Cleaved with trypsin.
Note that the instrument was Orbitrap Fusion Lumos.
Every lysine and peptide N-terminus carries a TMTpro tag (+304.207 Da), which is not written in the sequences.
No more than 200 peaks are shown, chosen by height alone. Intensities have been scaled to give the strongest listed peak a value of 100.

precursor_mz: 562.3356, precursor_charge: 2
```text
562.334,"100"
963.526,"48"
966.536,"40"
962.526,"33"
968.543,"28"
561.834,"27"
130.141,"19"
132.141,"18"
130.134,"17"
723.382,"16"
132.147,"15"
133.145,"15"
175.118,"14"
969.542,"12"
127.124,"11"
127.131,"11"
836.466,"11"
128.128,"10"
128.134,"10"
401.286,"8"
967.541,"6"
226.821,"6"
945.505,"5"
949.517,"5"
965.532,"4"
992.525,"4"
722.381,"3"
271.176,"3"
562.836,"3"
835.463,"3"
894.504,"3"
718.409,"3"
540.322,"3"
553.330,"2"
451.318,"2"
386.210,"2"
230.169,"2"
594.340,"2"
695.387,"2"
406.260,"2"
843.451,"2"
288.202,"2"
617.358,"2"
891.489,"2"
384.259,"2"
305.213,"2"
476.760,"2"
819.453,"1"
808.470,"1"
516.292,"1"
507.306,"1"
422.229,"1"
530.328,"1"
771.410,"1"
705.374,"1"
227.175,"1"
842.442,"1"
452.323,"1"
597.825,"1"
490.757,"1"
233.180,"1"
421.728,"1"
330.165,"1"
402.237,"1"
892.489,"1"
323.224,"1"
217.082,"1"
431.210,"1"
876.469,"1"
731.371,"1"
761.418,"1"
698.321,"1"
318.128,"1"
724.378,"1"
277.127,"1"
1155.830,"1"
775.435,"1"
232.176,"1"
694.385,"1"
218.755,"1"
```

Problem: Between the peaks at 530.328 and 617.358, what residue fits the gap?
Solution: The gap amounts to 87.030; the matching residue is serine (S) at residue mass 87.032.

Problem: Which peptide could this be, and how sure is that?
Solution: {"TTSELLR": "near certain"}

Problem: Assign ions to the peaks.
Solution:
precursor++ 562.334
tag reporter 130.141
tag reporter 132.141
tag reporter 130.134
b4 723.382
tag reporter 132.147
tag reporter 133.145
y1 175.118
tag reporter 127.124
tag reporter 127.131
b5 836.466
tag reporter 128.128
tag reporter 128.134
y3 401.286
y2-NH3 271.176
precursor++ iso1 562.836
y6 718.409
precursor-H2O++ 553.330
b3 594.340
a4 695.387
b1 406.260
y2 288.202
y5 617.358
y3-NH3 384.259
tag ion 305.213
a5 808.470
b2 507.306
y4 530.328
b4-H2O 705.374
internal SEL 330.165
internal TSEL 431.210
internal TSE 318.128

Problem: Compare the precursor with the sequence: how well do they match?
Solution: Referenced to the computed m/z of 562.3357, the error is -0.2 ppm.

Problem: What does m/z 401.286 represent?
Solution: m/z 401.286 is due to y3, that is, the last 3 residues (LLR), charge 1+.

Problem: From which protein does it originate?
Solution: Phenylalanine--tRNA ligase beta subunit (pheT, Q6MMJ1), residues 501 to 507.